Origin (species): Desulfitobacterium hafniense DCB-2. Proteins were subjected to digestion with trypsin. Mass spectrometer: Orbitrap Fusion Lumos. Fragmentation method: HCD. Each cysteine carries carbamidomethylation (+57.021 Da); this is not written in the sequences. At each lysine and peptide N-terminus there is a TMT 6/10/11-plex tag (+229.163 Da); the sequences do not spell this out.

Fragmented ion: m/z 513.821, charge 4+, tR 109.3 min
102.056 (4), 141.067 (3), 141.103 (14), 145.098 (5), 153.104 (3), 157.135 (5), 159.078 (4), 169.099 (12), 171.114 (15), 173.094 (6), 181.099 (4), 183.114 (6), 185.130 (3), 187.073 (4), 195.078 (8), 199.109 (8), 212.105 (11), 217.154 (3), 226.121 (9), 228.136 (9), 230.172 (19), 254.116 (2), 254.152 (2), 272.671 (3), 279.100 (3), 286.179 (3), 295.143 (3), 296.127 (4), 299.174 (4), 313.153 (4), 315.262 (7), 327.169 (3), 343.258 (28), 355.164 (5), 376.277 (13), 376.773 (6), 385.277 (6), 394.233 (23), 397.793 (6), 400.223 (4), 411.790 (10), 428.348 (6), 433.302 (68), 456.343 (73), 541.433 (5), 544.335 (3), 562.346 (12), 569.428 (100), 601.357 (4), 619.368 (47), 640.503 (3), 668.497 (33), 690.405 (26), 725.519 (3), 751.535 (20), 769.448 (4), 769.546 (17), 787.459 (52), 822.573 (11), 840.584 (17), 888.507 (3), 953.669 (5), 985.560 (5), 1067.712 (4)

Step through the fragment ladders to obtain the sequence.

The precursor at m/z 513.821 with charge 4+ has a neutral mass of 2051.255 Da.

With water plus a proton (19.018) as the starting point, the y ladder from the C-terminus reads:
y1 376.277: +357.259 = K(+229.16)
y2 433.302: +57.025 = G
y3 562.346: +129.044 = E
y4 619.368: +57.022 = G
y5 690.405: +71.037 = A
y6 787.459: +97.054 = P
y7 888.507: +101.048 = T
y8 985.560: +97.053 = P
From the last y ion up to MH+: 1066.70 = an unresolved gap

From the N-terminus, the b series, with one proton (1.007) as its origin:
b1 343.258: +342.251 = L/I with the terminal +229.16
b2 456.343: +113.085 = L/I
b3 569.428: +113.085 = L/I
b4 668.497: +99.069 = V
b5 769.546: +101.049 = T
b6 840.584: +71.038 = A
b7 953.669: +113.085 = L/I
b8 1067.712: +114.043 = N

Match = LILVTAINPTPAGEGK, mass (calc.) = 2051.240 Da. These steps cannot tell L from I.

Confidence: 99%
Assigned peaks: 376.277 (y1), 433.302 (y2), 217.154 (y2++), 562.346 (y3), 619.368 (y4), 690.405 (y5), 787.459 (y6), 394.233 (y6++), 888.507 (y7), 985.560 (y8), 343.258 (b1), 456.343 (b2), 569.428 (b3), 668.497 (b4), 769.546 (b5), 840.584 (b6), 953.669 (b7), 1067.712 (b8), 544.335 (y3-H2O), 272.671 (y3-H2O++), 601.357 (y4-H2O), 769.448 (y6-H2O), 751.535 (b5-H2O), 822.573 (b6-H2O), 315.262 (a1), 428.348 (a2), 541.433 (a3), 640.503 (a4), 141.103 (internal PA-CO), 145.098 (internal TA-CO), 157.135 (internal AI-CO), 159.078 (internal GE-CO), 169.099 (internal PA), 171.114 (internal PT-CO), 173.094 (internal TA), 181.099 (internal PT-H2O), 185.130 (internal AI), 187.073 (internal GE), 199.109 (internal PT), 212.105 (internal NP), 226.121 (internal PAG), 228.136 (internal IN), 286.179 (internal TAI), 295.143 (internal NPT-H2O), 299.174 (internal AIN), 313.153 (internal NPT), 327.169 (internal TPAG), 355.164 (internal PAGE), 400.223 (internal TAIN), 102.056 (Imm-E), 230.172 (whole tag)